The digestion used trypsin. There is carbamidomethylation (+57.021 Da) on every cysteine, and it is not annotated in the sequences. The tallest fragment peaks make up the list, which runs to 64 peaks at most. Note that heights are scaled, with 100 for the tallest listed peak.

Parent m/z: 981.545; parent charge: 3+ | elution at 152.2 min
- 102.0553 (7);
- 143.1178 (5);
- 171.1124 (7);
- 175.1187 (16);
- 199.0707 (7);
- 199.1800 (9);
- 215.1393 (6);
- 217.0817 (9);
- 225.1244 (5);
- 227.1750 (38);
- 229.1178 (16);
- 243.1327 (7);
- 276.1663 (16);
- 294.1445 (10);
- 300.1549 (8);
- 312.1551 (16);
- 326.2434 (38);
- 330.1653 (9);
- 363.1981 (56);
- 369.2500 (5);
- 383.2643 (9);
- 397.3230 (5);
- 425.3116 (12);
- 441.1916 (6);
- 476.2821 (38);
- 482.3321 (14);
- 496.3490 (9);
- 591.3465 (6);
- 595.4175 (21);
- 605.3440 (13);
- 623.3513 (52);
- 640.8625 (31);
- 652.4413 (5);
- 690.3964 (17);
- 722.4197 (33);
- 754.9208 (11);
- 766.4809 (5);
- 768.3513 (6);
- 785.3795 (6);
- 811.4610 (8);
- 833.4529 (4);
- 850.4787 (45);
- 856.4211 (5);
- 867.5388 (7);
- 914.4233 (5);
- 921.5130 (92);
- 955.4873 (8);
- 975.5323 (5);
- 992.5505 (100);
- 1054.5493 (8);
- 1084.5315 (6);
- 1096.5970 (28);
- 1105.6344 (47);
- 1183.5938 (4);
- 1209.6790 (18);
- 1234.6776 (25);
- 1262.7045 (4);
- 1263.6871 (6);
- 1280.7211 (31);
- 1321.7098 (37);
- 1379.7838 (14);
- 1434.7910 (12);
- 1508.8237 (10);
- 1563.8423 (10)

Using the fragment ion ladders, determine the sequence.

The precursor m/z of 981.545 at charge 3+ translates to a neutral mass of 2941.613 Da.

y ladder, read from the C-terminal end, beginning with water plus a proton (19.018):
y1 175.1187: +156.1009 = R
y2 276.1663: +101.0476 = T
y3 363.1981: +87.0318 = S
y4 476.2821: +113.0840 = L/I
y5 623.3513: +147.0692 = F
y6 722.4197: +99.0684 = V
y7 850.4787: +128.0590 = Q
y8 921.5130: +71.0343 = A
y9 992.5505: +71.0375 = A
y10 1105.6344: +113.0839 = L/I
y11 1234.6776: +129.0432 = E
y12 1321.7098: +87.0322 = S
y13 1434.7910: +113.0812 = L/I
y14 1563.8423: +129.0513 = E
From: last y ion; to: whole peptide (MH+); difference: 1378.78 = an open gap

b ions, from the N-terminus, starting at a proton (1.007):
b2 227.1750: +226.1677 = a gap consistent with L/I + L/I
b3 326.2434: +99.0684 = V
b4 425.3116: +99.0682 = V
b5 482.3321: +57.0205 = G
b6 595.4175: +113.0854 = L/I
b7 652.4413: +57.0238 = G
b8 766.4809: +114.0396 = N
b? 1096.5970: +330.1161 = an open gap
b? 1209.6790: +113.0820 = L/I
b? 1280.7211: +71.0421 = A
b? 1379.7838: +99.0627 = V
b? 1508.8237: +129.0399 = E

Result: (226.1677 Da)VVGLGN(330.1161 Da)LAVELSELAAQVFLSTR, incomplete where a mass is shown. I and L are not distinguished.

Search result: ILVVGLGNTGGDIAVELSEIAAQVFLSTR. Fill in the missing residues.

Gap 226.1677 -> IL (226.168)
Gap 330.1161 -> TGGD (330.118)
Its calculated mass is 2941.612 Da, and the precursor gives 2941.613.

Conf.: 0.99
Peaks accounted for: 175.1187 (y(1) +R) | 276.1663 (y(2) +T) | 363.1981 (y(3) +S) | 476.2821 (y(4) +L) | 623.3513 (y(5) +F) | 722.4197 (y(6) +V) | 850.4787 (y(7) +Q) | 921.5130 (y(8) +A) | 992.5505 (y(9) +A) | 1105.6344 (y(10) +I) | 1234.6776 (y(11) +E) | 1321.7098 (y(12) +S) | 1434.7910 (y(13) +L) | 1563.8423 (y(14) +E) | 227.1750 (b(2) +IL) | 326.2434 (b(3) +V) | 425.3116 (b(4) +V) | 482.3321 (b(5) +G) | 595.4175 (b(6) +L) | 652.4413 (b(7) +G) | 766.4809 (b(8) +N) | 1096.5970 (b(12)) | 1209.6790 (b(13) +I) | 1280.7211 (b(14) +A) | 1379.7838 (b(15) +V) | 1508.8237 (b(16) +E) | 605.3440 (y(5)-H2O) | 833.4529 (y(7)-NH3) | 1262.7045 (b(14)-H2O) | 1263.6871 (b(14)-NH3) | 199.1800 (a(2)) | 975.5323 (p-H2O^3+) | 143.1178 (internal GL-CO) | 171.1124 (internal GL) | 199.0707 (internal SE-H2O) | 215.1393 (internal EL-CO) | 217.0817 (internal SE) | 225.1244 (internal EL-H2O) | 229.1178 (internal DI) | 243.1327 (internal EL) | 300.1549 (internal DIA) | 312.1551 (internal ELS-H2O) | 330.1653 (internal ELS) | 369.2500 (internal LVVG) | 102.0553 (imm(E))